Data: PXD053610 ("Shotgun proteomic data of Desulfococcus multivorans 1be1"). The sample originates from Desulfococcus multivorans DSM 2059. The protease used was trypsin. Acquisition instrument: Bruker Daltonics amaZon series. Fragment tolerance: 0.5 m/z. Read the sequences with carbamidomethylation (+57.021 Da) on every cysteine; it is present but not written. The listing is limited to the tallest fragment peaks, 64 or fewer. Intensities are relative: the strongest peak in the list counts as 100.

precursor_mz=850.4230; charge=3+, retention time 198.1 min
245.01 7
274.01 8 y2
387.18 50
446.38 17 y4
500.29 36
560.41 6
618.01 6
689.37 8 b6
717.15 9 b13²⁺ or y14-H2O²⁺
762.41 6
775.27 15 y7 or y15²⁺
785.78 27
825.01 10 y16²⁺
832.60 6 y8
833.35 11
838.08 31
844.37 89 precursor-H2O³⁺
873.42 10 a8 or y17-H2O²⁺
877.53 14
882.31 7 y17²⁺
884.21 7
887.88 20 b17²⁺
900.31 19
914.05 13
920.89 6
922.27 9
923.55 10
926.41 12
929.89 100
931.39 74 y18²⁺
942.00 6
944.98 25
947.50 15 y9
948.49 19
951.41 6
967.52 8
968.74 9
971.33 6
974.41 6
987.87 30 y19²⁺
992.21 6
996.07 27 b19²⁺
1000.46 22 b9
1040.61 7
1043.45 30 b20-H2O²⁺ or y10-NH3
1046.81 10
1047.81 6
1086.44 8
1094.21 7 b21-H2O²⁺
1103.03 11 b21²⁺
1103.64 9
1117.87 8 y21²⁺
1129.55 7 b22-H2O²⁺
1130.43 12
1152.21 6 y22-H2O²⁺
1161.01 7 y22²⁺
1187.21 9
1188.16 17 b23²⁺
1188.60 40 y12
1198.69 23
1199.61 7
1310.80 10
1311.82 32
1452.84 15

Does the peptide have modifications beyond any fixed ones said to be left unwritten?
No modification to report.

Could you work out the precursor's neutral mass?
Using (m/z − 1.00728) × 3, the mass is 2548.247 Da.

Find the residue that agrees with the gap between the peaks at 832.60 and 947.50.
The residue matching the gap of 114.90 is aspartate (D), residue mass 115.03.

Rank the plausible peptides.
LDSPYLPDVVDFAGLDGDTLTAVR
Confidence in the match: 99%